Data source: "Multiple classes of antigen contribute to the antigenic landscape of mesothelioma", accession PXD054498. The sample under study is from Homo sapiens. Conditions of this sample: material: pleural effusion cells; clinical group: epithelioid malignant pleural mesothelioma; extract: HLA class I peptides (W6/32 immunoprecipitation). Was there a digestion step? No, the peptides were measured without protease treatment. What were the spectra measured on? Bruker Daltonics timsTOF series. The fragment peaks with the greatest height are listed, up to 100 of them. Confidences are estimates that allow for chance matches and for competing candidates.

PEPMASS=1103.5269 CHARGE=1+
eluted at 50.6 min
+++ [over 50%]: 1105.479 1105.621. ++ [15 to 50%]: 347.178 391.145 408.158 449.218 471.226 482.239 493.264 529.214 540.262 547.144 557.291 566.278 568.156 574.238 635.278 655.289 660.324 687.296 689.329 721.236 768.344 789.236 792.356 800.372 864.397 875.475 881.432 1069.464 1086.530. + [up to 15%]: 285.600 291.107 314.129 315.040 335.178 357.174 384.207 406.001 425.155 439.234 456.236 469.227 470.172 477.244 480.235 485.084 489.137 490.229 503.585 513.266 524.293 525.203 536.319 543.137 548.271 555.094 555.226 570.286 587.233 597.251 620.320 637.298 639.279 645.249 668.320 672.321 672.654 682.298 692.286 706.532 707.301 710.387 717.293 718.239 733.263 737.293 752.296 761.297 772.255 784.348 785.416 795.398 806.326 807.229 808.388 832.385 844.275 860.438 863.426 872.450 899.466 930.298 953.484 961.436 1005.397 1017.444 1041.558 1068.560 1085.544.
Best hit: NESILDQVW (0.90)
Modified residues: none; Molecular formula: C49H74N12O17; Precursor error: -8.9 ppm; Cleavages seen: 6 of 8; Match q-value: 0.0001; Protein: Cell growth-regulating nucleolar protein (LYAR, Q9NX58); Residues: 126-134; Neutral mass: 1102.520 Da
Labelled peaks: 540.262 (b5-NH3+); 557.291 (b5+); 655.289 (b6-NH3+); 660.324 (y5+); 672.321 (b6+); 800.372 (b7+); 860.438 (y7+); 881.432 (b8-H2O+); 899.466 (b8+); 1085.544 (precursor-H2O+); 1086.530 (precursor-NH3+)